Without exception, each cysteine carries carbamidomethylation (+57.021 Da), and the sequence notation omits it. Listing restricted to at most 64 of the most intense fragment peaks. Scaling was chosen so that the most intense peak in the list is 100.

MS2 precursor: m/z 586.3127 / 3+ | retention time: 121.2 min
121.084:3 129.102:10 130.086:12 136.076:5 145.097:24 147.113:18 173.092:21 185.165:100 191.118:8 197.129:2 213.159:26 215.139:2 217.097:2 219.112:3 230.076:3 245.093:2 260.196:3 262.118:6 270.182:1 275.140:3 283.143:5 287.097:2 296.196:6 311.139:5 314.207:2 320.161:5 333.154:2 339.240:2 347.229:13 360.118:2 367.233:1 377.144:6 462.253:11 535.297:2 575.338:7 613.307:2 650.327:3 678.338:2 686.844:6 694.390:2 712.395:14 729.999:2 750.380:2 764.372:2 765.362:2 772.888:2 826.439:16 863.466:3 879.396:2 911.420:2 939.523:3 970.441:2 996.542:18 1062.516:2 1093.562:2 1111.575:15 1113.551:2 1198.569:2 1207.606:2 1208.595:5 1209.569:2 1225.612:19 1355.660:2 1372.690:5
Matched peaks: 147.113: y1, 260.196: y2, 347.229: y3, 462.253: y4, 575.338: y5, 712.395: y6, 826.439: y7, 939.523: y8, 996.542: y9, 1111.575: y10, 1225.612: y11, 613.307: y11++, 1372.690: y12, 686.844: y12++, 772.888: y14++, 213.159: b2, 314.207: b3, 129.102: y1-H2O, 130.086: y1-NH3, 694.390: y6-H2O, 1093.562: y10-H2O, 1207.606: y11-H2O, 1208.595: y11-NH3, 1355.660: y12-NH3, 678.338: y12-NH3++, 764.372: y14-NH3++, 296.196: b3-H2O, 367.233: b4-H2O, 185.165: a2, 145.097: int TA-CO, 173.092: int TA, 191.118: int AF-CO, 197.129: int IT-H2O, 215.139: int IT, 219.112: int AF, 230.076: int ND, 262.118: int FN, 287.097: int NDG, 320.161: int TAF, 333.154: int AFN, 377.144: int FND
Candidate peptides: {"VITAFNDGLNHLDSLK": 0.99}
PTMs: none
Elemental formula: C78H125N21O25
Mass error: +0.4 ppm
Explained intensity: 88%
Cleavages seen: 14 of 15

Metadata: The sample analysed here came from Mus musculus. Enzyme: trypsin. Which instrument and fragmentation? Q Exactive Plus and HCD.